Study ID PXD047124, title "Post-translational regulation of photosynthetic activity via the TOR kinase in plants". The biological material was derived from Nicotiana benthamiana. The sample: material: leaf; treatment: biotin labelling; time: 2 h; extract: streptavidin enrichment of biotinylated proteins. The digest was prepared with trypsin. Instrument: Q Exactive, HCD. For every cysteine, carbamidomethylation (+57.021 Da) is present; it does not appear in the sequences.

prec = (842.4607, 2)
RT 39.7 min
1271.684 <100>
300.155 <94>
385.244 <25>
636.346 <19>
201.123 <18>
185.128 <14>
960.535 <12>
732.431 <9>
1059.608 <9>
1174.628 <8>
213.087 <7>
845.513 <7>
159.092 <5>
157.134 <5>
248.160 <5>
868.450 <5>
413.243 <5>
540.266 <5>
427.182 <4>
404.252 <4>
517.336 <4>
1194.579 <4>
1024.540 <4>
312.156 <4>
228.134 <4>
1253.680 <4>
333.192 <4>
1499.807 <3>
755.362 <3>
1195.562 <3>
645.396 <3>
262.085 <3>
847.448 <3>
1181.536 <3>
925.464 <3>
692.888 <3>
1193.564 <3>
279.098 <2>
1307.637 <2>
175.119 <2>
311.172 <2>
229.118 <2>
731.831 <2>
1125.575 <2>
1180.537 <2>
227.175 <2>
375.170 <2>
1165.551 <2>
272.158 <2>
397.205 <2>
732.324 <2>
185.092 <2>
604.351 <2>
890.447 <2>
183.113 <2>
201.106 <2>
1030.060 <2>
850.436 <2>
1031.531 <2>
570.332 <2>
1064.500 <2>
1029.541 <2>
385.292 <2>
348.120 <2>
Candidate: IADIPDVDLSQLGVTK
Est. probability: 0.99
Modifications: none
Precursor error: -1.3 ppm
Intensity explained: 81%
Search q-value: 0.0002
Neutral mass: 1682.907 Da
Residues the ladder does not order: I1-A2, G13-V14, T15-K16
Fragment assignments:
157.134,a2
183.113,int LS-18
185.092,int PD-28
185.128,b2
201.123,int LS
213.087,int PD
229.118,int DI
248.160,y2
272.158,a3
300.155,b3
312.156,int PDV
385.244,a4
404.252,y4
413.243,b4
427.182,int PDVD
517.336,y5
540.266,int PDVDL
636.346,y12(2+)
645.396,y6
692.888,y13(2+)
732.431,y7
845.513,y8
960.535,y9
1059.608,y10
1174.628,y11
1253.680,y12-18
1271.684,y12
1499.807,y14